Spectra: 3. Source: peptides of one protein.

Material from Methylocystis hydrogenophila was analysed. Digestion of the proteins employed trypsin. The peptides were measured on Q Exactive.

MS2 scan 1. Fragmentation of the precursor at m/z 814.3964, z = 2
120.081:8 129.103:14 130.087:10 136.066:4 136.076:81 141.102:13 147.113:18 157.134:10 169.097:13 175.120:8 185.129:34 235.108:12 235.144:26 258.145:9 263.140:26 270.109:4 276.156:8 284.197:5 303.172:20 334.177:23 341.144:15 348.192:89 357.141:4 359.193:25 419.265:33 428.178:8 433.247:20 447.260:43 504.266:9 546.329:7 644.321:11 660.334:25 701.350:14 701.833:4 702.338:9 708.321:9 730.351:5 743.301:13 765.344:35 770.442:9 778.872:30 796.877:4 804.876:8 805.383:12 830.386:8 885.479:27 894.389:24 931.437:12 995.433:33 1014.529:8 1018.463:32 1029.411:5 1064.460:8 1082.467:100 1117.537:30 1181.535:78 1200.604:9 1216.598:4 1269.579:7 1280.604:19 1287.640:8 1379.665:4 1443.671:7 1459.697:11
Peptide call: IAYVVSTEGGM(+15.99)DIEK
Probability: 99%
Marked peaks: y1-H2O+ = 129.103, y1-NH3+ = 130.087, imm(Y) = 136.076, y1+ = 147.113, a2+ = 157.134, b2+ = 185.129, int AY = 235.108, int YV-CO = 235.144, y2-H2O+ = 258.145, int YV = 263.140, y2+ = 276.156, int AYV = 334.177, b3+ = 348.192, a4+ = 419.265, int AYVV = 433.247, b4+ = 447.260, y4+ = 504.266, b5+ = 546.329, y6-CH4SO+ = 644.321, y7-CH4SO+ = 701.350, y6+ = 708.321, y7+ = 765.344, y8-CH4SO+ = 830.386, y8+ = 894.389, y9-CH4SO+ = 931.437, y9+ = 995.433, y10-CH4SO+ = 1018.463, y10-H2O+ = 1064.460, y10+ = 1082.467, y11-CH4SO+ = 1117.537, y11+ = 1181.535, y12-CH4SO+ = 1216.598, y12+ = 1280.604, y13-CH4SO+ = 1379.665, y13+ = 1443.671

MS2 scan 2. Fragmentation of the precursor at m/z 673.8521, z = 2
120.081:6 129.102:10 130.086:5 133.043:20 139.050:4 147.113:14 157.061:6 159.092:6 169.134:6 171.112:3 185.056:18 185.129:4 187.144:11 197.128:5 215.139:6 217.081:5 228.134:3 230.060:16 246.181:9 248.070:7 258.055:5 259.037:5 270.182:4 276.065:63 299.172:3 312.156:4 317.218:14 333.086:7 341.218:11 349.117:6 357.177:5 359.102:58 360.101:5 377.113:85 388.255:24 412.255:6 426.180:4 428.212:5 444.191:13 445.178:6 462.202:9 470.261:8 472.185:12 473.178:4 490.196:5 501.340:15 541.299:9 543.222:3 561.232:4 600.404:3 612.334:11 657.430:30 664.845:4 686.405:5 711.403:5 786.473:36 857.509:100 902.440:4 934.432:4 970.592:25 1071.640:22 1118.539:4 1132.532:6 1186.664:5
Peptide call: C(+57.02)DTIAEGVIAAVK
Probability: 99%
Marked peaks: y1-H2O+ = 129.102, y1-NH3+ = 130.086, a1+ = 133.043, y1+ = 147.113, int AV = 171.112, int IA = 185.129, int TI-CO = 187.144, int TI-H2O = 197.128, int TI = 215.139, int DT = 217.081, y2+ = 246.181, a2+ = 248.070, b2-H2O+ = 258.055, int GVI = 270.182, b2+ = 276.065, y3+ = 317.218, int GVIA = 341.218, a3+ = 349.117, int AEGV = 357.177, b3-H2O+ = 359.102, b3+ = 377.113, y4+ = 388.255, a4+ = 462.202, b4-H2O+ = 472.185, b4+ = 490.196, y5+ = 501.340, b5-H2O+ = 543.222, b5+ = 561.232, y6+ = 600.404, y7+ = 657.430, p-H2O++ = 664.845, y8+ = 786.473, y9+ = 857.509, y10+ = 970.592, y11+ = 1071.640, y12+ = 1186.664

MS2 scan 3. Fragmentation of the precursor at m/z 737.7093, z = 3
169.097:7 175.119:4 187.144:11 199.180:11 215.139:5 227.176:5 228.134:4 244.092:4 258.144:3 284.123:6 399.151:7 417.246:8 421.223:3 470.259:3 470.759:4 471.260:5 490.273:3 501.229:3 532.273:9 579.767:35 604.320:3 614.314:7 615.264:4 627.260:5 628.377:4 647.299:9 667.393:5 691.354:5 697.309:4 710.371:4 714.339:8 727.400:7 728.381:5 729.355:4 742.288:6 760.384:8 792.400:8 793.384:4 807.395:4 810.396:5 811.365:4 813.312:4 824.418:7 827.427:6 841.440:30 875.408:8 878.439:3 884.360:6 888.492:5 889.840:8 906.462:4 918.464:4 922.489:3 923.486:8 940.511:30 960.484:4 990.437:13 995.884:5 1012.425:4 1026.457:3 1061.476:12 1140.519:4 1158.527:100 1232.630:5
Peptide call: IINESGLNVIPADDLDDAAQK
Probability: 99%
Marked peaks: int PA = 169.097, a2+ = 199.180, b2+ = 227.176, int IN = 228.134, int NE = 244.092, y2-NH3+ = 258.144, int PAD = 284.123, int PADD = 399.151, y4+ = 417.246, b4+ = 470.259, y5+ = 532.273, y11++ = 579.767, b6+ = 614.314, int PADDLD = 627.260, y6+ = 647.299, b7-NH3+ = 710.371, b7+ = 727.400, y7+ = 760.384, b8-NH3+ = 824.418, b8+ = 841.440, y8+ = 875.408, b9-NH3+ = 923.486, b9+ = 940.511, y9+ = 990.437, y10+ = 1061.476, y11-H2O+ = 1140.519, y11+ = 1158.527

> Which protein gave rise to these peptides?
Succinate--CoA ligase [ADP-forming] subunit beta (sucC, A0ABX6EHY9, Methylocystis rosea).

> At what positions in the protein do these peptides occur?
IAYVVSTEGGMDIEK (131-145), CDTIAEGVIAAVK (335-347), IINESGLNVIPADDLDDAAQK (370-390).

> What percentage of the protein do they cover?
12% (49 of 398 residues).